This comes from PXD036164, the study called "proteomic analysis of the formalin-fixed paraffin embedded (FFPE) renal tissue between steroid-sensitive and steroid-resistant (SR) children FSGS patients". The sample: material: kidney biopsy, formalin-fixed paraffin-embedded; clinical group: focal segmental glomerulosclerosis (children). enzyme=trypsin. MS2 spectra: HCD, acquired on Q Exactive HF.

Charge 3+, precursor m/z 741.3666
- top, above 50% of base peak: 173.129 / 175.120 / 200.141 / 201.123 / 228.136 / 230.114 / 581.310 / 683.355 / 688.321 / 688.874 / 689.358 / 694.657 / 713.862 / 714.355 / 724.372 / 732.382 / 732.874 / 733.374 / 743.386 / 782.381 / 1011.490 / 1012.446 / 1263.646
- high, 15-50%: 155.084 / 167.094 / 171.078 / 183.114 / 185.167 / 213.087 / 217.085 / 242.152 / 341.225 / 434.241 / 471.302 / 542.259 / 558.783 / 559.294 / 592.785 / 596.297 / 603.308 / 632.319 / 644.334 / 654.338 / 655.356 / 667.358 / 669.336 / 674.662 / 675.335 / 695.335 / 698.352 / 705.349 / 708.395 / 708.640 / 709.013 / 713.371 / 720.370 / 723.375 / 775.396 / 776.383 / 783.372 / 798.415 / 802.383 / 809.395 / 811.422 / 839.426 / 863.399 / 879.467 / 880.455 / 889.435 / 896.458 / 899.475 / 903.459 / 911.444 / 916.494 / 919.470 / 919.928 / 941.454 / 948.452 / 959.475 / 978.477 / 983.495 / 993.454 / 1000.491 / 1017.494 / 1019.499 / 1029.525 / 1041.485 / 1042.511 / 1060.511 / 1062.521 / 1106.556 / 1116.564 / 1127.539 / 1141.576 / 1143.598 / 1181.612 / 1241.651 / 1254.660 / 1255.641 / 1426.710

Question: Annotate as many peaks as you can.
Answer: a2 (173.129); y1 (175.120); b2-H2O (183.114); b2 (201.123); y4 (434.241); y9++ (558.783); y5 (581.310); b10++ (603.308); y10++ (632.319); y16+++ (674.662); y11-NH3++ (705.349); y11++ (713.862); y6 (775.396); y12++ (782.381); y7 (889.435); y14++ (903.459); b8-H2O (941.454); y15-NH3++ (959.475); y16++ (1011.490); y8 (1017.494); y9 (1116.564); y10 (1263.646); y11 (1426.710)

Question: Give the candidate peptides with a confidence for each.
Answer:
  VTSEELHYFVQNH(cam)FTSAR: fairly high